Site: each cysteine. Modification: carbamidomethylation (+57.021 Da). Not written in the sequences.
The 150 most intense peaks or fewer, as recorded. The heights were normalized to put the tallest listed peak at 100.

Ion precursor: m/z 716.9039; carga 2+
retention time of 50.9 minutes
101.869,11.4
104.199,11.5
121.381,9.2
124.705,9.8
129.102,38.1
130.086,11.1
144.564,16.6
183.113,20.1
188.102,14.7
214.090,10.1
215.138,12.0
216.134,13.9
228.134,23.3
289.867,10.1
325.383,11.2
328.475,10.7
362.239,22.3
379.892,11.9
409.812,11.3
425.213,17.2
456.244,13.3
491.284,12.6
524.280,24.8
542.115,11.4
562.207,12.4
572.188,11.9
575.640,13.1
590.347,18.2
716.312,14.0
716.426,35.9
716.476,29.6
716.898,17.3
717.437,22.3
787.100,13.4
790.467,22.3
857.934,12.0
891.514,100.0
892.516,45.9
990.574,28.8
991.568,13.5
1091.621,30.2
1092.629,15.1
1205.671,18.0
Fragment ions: 129.102 is y1-H2O, 130.086 is y1-NH3, 216.134 is internal-SK, 228.134 is b3, 362.239 is y3, 425.213 is b5-H2O, 491.284 is y4, 524.280 is b6-H2O, 590.347 is y5, 716.898 is parent++, 790.467 is y7, 891.514 is y8, 892.516 is y8 13C, 990.574 is y9, 991.568 is y9 13C, 1091.621 is y10, 1092.629 is y10 13C, 1205.671 is y11
Match: AGVNTVTSLVESKK
Certainty: very strong
Formula: C61H109N17O22 | Calculated monoisotopic mass: 1431.7933 Da | Bonds covered: 8 of 13 | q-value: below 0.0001 | Neutral mass: 1431.793 Da | Residues whose order the peaks leave open: A1-V3, S8-L9, S12-K14

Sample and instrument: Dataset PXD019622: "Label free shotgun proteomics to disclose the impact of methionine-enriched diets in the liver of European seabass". The sample under study is from Dicentrarchus labrax. Recorded for this sample: material: liver; time: 85 days of feeding. The protease used was trypsin. Source instrument: Q Exactive.